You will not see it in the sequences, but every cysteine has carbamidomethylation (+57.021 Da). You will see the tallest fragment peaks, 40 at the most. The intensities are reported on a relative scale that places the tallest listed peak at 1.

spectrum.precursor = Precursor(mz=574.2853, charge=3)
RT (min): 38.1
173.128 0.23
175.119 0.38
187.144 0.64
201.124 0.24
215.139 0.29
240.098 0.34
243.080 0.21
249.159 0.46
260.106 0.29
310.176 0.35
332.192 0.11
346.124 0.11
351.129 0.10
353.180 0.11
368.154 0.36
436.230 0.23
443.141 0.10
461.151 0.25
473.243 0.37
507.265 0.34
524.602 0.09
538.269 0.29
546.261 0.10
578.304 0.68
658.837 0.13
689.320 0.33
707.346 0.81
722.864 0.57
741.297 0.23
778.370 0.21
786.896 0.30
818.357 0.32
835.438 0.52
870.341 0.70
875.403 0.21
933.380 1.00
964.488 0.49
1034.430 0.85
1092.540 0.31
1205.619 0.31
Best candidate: MQQQLQEKEAAFNR, 0.99
Modified residues: none
Chemical formula: C72H117N23O24S
Calculated mass: 1719.8363 Da
Mass error: -1.3 ppm
Intensity explained: 42%
Bond coverage: 10 of 13
Protein match: Leucine-rich repeat-containing protein DDB_G0290503 isoform X1 (LOC106569441, A0ABM3CUI0)
Position in protein: 2079-2092
Protein's organism: Salmo salar
Precursor neutral mass: 1719.834 Da
Residues the ladder does not order: M1-Q2, F12-N13
Peak identities:
- y1, 175.119
- b2-NH3, 243.080
- b2, 260.106
- y3, 436.230
- y4, 507.265
- y9-NH3^2+, 538.269
- y5, 578.304
- y11-NH3^2+, 658.837
- y6, 707.346
- y12-NH3^2+, 722.864
- y13-NH3^2+, 786.896
- y7, 835.438
- y8, 964.488
- y9, 1092.540
- y10, 1205.619

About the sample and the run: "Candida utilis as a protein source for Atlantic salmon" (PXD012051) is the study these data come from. Sample: Salmo salar. Experimental condition: material: blood plasma. Proteolysis: trypsin. Acquired on Q Exactive.